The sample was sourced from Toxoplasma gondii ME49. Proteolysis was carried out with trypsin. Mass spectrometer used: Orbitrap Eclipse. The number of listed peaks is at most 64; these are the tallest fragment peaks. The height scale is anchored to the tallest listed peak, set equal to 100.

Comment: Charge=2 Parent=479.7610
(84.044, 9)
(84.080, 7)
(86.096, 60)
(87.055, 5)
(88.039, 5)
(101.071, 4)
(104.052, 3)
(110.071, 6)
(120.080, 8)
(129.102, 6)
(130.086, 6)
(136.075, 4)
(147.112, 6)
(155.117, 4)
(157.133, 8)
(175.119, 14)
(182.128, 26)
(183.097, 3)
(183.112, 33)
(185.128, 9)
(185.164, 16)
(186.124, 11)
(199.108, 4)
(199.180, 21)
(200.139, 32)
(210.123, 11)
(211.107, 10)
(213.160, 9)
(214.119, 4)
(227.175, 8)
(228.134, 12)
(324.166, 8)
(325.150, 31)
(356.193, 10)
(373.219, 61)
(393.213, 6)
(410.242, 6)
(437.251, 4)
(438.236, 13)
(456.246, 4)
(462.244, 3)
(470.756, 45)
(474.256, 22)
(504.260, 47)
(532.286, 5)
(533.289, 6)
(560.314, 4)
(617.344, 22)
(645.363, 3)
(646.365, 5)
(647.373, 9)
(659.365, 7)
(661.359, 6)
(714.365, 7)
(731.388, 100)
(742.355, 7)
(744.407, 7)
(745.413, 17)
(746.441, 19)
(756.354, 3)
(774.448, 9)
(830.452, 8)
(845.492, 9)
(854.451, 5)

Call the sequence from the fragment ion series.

From precursor m/z 479.7610 and charge 2+, the neutral mass comes to 957.507 Da.

y series, C-terminal residue first, counted from water plus a proton (19.018):
y1 175.119: +156.101 = R
y3 373.219: +198.100 = a gap (could be P + T, in either order)
y4 504.260: +131.041 = M
y5 617.344: +113.084 = L/I
y6 731.388: +114.044 = N
y7 830.452: +99.064 = V
Last y ion to MH+: 128.06 = Q

Reading, N- to C-terminus: QVNLM[gap 198.100]R (unresolved stretches are given as masses). I and L are not distinguished.

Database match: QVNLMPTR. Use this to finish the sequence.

- PT: calculated 198.100, observed 198.100
Whole peptide: calculated 957.507 Da, measured 957.507.

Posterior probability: 99%
Peak assignments: 731.388 is y6, 373.219 is y3, 86.096 is immonium L/I, 504.260 is y4, 470.756 is precursor-H2O++, 200.139 is a2, 325.150 is b3-NH3, 617.344 is y5, 175.119 is y1, 438.236 is b4-NH3, 228.134 is b2, 210.123 is b2-H2O, 186.124 is internal VN-CO, 356.193 is y3-NH3, 211.107 is b2-NH3, 84.044 is immonium Q-NH3, 324.166 is b3-H2O, 830.452 is y7, 714.365 is y6-NH3, 87.055 is immonium N, 214.119 is internal VN, 101.071 is a1, 199.108 is internal PT, 437.251 is b4-H2O, 104.052 is immonium M